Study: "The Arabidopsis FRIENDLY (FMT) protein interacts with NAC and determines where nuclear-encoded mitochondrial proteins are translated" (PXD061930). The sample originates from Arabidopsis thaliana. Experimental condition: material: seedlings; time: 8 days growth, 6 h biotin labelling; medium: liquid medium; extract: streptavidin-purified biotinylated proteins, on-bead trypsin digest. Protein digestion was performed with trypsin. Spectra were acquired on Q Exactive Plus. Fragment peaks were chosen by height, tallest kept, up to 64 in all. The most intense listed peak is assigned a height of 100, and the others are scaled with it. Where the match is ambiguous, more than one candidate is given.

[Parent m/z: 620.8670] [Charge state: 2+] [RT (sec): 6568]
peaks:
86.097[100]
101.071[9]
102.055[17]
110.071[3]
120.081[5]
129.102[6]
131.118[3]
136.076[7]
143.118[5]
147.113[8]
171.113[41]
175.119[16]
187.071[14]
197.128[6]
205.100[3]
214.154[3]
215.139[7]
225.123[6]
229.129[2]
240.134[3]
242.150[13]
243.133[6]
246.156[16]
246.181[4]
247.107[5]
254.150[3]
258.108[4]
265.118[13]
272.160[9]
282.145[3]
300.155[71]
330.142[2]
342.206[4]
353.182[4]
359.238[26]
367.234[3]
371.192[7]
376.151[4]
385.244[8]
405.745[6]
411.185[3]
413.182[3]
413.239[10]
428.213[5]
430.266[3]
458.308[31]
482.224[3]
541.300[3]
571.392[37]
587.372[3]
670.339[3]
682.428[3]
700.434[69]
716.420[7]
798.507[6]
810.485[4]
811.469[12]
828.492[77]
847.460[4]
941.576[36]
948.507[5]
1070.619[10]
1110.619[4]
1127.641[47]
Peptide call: IGELQELVIAR, very strong, 99%
Mods: none; Calculated monoisotopic mass: 1239.7187 Da; Mass error: +0.6 ppm; Matched intensity: 87%; Cleavages seen: 10 of 10; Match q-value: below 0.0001
Explained peaks: 175.12 = y1, 246.16 = y2, 359.24 = y3, 458.31 = y4, 571.39 = y5, 700.43 = y6, 828.49 = y7, 941.58 = y8, 1070.62 = y9, 1127.64 = y10, 171.11 = b2, 300.16 = b3, 413.24 = b4, 541.30 = b5, 670.34 = b6, 229.13 = y2-NH3, 682.43 = y6-H2O, 342.21 = y6-NH3++, 810.49 = y7-H2O, 811.47 = y7-NH3, 405.75 = y7-H2O++, 1110.62 = y10-NH3, 282.15 = b3-H2O, 143.12 = a2, 272.16 = a3, 385.24 = a4, 187.07 = int GE, 214.15 = int LQ-CO, 215.14 = int EL-CO, 225.12 = int EL-H2O, 242.15 = int LQ, 243.13 = int EL, 258.11 = int QE, 353.18 = int ELQ-H2O, 371.19 = int ELQ, 428.21 = int GELQ, 86.10 = imm L/I, 101.07 = imm Q, 102.06 = imm E